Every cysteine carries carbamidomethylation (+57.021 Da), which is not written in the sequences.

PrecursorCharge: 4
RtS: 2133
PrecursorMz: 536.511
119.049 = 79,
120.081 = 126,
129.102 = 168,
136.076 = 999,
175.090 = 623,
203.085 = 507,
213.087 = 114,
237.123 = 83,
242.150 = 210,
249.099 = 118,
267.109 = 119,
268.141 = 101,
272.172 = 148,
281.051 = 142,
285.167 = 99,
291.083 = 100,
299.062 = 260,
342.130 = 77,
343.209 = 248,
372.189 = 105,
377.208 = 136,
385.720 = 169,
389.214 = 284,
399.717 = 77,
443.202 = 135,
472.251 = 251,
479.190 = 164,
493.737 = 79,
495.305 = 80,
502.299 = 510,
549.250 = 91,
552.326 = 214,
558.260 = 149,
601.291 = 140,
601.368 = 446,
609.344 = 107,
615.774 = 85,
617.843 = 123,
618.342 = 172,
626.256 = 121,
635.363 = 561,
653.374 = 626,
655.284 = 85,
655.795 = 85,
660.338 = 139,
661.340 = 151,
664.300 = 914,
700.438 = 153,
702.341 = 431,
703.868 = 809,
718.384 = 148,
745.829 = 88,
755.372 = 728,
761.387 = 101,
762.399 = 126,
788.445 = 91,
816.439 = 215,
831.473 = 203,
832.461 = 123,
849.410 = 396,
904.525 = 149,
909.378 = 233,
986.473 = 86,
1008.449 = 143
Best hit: QRPLGTYPDEHFTEEAPR (very strong, 99%)
Mods: none; Formula: C94H139N27O31; Calculated monoisotopic mass: 2142.0130 Da; Order not shown by the fragments: Q1-R2, P3-L4, P17-R18
Peak identities:
120.081,immonium F
136.076,immonium Y
213.087,internal PD
249.099,internal EH-H2O
267.109,internal EH
268.141,b2-NH3
272.172,y2
285.167,b2
342.130,internal PDE
343.209,y3
399.717,b7-H2O++
443.202,y11+++
472.251,y4
479.190,internal PDEH
493.737,y8++
495.305,b4
549.250,y9-H2O++
552.326,b5
558.260,y9++
601.291,y5
615.774,y10++
626.256,internal PDEHF
635.363,b6-H2O
653.374,b6
664.300,y11++
702.341,y6
745.829,y12++
788.445,a7
816.439,b7
849.410,y7
986.473,y8

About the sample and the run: The sample is from Homo sapiens. Tandem mass spectra were obtained by HCD.